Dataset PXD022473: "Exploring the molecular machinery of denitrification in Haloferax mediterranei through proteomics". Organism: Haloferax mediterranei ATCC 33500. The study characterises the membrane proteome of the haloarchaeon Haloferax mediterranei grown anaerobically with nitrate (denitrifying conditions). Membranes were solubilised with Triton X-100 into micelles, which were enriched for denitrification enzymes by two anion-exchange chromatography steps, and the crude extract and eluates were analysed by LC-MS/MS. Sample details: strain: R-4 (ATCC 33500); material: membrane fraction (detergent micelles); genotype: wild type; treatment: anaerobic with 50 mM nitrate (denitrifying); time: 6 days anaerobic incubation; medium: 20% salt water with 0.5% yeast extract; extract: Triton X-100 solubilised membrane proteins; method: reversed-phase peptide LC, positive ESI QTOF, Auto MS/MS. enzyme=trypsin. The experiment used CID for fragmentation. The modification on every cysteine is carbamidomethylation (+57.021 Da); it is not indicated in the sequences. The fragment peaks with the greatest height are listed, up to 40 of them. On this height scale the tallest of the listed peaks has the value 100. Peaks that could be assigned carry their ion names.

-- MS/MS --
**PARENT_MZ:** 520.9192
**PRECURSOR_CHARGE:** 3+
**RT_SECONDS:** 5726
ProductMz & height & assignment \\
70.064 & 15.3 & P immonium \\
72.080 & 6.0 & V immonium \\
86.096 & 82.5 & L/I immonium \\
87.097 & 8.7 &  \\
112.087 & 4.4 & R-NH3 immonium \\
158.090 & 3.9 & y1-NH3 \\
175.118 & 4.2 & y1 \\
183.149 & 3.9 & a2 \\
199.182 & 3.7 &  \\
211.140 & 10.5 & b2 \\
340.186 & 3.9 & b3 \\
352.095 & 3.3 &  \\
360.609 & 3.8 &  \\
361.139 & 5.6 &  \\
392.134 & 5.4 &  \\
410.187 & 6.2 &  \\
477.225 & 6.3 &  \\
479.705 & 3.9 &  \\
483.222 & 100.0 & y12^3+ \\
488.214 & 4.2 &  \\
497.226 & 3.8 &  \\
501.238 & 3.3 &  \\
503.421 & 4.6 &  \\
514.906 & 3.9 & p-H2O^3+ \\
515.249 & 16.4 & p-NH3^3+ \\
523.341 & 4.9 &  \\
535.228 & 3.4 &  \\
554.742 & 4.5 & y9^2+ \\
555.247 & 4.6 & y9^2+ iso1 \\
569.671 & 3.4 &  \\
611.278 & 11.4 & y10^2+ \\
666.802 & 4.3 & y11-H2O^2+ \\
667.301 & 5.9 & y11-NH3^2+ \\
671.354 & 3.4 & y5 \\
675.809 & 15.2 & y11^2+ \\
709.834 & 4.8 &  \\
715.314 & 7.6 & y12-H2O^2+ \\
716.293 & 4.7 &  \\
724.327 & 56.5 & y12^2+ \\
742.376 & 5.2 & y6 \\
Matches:
#1 LPELDNVASYVFR plus a calcium ion in place of two protons (+37.947 Da), site not determined (confidence 90%)
Protein: ABC transporter (HFX_1477, I3R4M5)
Position in protein: 150-162
Species: Haloferax mediterranei